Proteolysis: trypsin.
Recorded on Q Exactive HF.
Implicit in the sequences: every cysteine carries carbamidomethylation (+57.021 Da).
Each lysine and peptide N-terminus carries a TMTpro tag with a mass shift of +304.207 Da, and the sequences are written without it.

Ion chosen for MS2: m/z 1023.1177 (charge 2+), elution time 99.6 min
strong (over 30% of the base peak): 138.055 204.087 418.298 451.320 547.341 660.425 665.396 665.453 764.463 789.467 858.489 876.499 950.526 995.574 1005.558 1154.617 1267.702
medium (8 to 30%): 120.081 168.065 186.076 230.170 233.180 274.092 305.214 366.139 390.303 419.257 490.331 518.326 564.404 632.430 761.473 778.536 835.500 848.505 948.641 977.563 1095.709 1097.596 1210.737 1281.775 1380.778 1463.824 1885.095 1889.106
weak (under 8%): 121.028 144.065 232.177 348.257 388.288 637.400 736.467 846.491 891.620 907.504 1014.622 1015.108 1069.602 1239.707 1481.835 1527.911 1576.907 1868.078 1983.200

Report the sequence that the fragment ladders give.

The precursor at m/z 1023.1177, charge 2+, has a neutral mass of 2044.221 Da.

y series, C-terminal end first, starting from the mass of water plus a proton (19.018):
y1 451.320: +432.302 = K(+304.21)
y2 564.404: +113.084 = L/I
y3 665.453: +101.049 = T
y4 778.536: +113.083 = L/I
y5 891.620: +113.084 = L/I
y6 948.641: +57.021 = G
y7 1095.709: +147.068 = F
y8 1210.737: +115.028 = D
y9 1281.775: +71.038 = A
y11 1527.911: +246.136 = a gap, perhaps F + V
Step from the final y ion to the whole peptide (MH+): 517.32 = a gap, perhaps G + R, or N + V, after taking off the terminal +304.21

Series: b; read from: N-terminus; start: a proton (1.007):
b1 419.257: +418.250 = N with the terminal +304.21
b2 518.326: +99.069 = V
b3 665.396: +147.070 = F
b4 764.463: +99.067 = V
b5 835.500: +71.037 = A
b6 950.526: +115.026 = D
b7 1097.596: +147.070 = F
b8 1154.617: +57.021 = G
b9 1267.702: +113.085 = L/I
b10 1380.778: +113.076 = L/I
b11 1481.835: +101.057 = T
Gap between the last b ion and the whole peptide (MH+, less water): 545.38 = a gap, perhaps K(+304.21) + L/I

matched_peptide = NVFVADFGLITIK; calculated_mass = 2044.222 Da. Telling L from I takes more than these masses.

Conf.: near certain, 99%
Fragment ions:
imm. F	120.081
tag ion	305.214
b1	419.257
y1	451.320
a2	490.331
b2	518.326
y2	564.404
a3	637.400
b3	665.396
y3	665.453
a4	736.467
b4	764.463
y4	778.536
b5	835.500
y5	891.620
y6	948.641
b6	950.526
a7	1069.602
y7	1095.709
b7	1097.596
b8	1154.617
y8	1210.737
a9	1239.707
b9	1267.702
y9	1281.775
b10	1380.778
b11-H2O	1463.824
b11	1481.835
y11	1527.911
b12-H2O	1576.907